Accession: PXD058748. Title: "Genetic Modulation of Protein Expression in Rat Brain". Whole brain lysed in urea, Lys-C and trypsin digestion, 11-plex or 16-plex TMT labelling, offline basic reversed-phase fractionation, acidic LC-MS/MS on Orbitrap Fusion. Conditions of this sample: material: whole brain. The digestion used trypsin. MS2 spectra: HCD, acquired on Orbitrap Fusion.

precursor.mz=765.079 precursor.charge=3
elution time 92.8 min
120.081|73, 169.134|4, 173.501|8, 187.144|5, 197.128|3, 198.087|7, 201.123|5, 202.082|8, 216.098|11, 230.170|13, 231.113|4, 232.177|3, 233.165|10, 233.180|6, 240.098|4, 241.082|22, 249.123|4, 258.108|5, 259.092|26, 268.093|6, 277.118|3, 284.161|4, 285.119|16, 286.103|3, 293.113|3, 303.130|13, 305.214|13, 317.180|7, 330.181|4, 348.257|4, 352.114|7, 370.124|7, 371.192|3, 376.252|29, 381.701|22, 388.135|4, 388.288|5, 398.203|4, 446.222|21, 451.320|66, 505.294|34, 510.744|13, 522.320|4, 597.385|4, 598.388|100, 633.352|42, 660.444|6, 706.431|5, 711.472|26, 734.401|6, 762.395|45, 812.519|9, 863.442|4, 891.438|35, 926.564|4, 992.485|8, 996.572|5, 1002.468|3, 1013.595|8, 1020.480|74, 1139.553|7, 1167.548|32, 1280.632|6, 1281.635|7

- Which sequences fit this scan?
  (+304.21)-AEQEEEFISNTLFK(+304.21)
How sure: 0.99

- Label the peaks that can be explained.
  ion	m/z
y1	451.320
y2	598.388
y3	711.472
y4	812.519
y5	926.564
y6	1013.595
b1	376.252
b2	505.294
b3	633.352
b4	762.395
b5	891.438
b6	1020.480
b7	1167.548
b8	1280.632
y6-NH3	996.572
b6-H2O	1002.468
a1	348.257
a4	734.401
a5	863.442
a6	992.485
a7	1139.553
internal NT-H2O	198.087
internal IS	201.123
internal SN	202.082
internal NT	216.098
internal EQ-H2O	240.098
internal EE-H2O	241.082
internal EF-CO	249.123
internal EQ	258.108
internal EE	259.092
internal EF	277.118
internal SNT-H2O	285.119
internal SNT	303.130
internal EEE-H2O	370.124
internal EEE	388.135
imm(F)	120.081
whole tag	305.214
b8 13C	1281.635

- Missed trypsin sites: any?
  No missed cleavages.

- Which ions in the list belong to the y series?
  y1, y2, y3, y4, y5 and y6.